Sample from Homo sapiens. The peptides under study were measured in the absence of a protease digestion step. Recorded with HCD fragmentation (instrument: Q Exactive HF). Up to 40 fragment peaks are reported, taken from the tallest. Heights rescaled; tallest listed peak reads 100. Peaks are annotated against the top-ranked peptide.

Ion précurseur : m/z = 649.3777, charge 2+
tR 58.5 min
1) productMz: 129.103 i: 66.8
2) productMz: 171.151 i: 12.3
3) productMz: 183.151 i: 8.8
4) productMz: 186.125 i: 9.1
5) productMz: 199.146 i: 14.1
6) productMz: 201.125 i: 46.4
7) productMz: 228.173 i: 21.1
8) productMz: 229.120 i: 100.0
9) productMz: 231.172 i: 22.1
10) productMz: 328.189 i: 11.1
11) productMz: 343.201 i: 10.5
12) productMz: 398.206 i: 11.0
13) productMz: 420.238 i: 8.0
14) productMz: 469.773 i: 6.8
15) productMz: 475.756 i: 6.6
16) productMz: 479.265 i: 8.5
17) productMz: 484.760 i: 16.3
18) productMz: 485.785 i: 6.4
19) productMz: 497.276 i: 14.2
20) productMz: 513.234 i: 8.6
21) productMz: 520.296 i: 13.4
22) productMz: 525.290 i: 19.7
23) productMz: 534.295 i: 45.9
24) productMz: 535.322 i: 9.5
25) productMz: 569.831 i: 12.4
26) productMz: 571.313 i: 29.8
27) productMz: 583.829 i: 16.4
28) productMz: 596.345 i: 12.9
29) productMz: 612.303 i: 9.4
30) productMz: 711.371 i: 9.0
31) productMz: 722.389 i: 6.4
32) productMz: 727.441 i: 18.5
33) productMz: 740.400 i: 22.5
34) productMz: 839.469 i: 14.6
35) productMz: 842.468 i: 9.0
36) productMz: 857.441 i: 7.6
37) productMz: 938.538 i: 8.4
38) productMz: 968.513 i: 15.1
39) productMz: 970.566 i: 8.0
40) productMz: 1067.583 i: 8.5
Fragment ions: 171.151 int VV-CO, 186.125 int GK, 199.146 int VV, 201.125 a2, 228.173 int VK, 229.120 b2, 231.172 y2, 328.189 b3, 343.201 int VKD, 398.206 int PDGK, 475.756 b9-H2O 2+, 484.760 b9 2+, 485.785 y9 2+, 497.276 int PDGKV, 525.290 b10-H2O 2+, 534.295 b10 2+, 535.322 y10 2+, 571.313 b5, 583.829 b11 2+, 596.345 int PDGKVV, 727.441 y7, 842.468 y8, 968.513 b9, 970.566 y9, 1067.583 b10
Leading candidate: VEVKDPDGKVVL (99%)
Formula: C58H100N14O19; Calculated monoisotopic mass: 1296.7289 Da; Precursor mass error: +9.2 ppm; Backbone bonds with an ion: 7 of 11; From protein: Transmembrane emp24 domain-containing protein 4 (TMED4, Q7Z7H5); Precursor neutral mass: 1296.741 Da; Residues the ladder does not order: V1-E2, P6-K9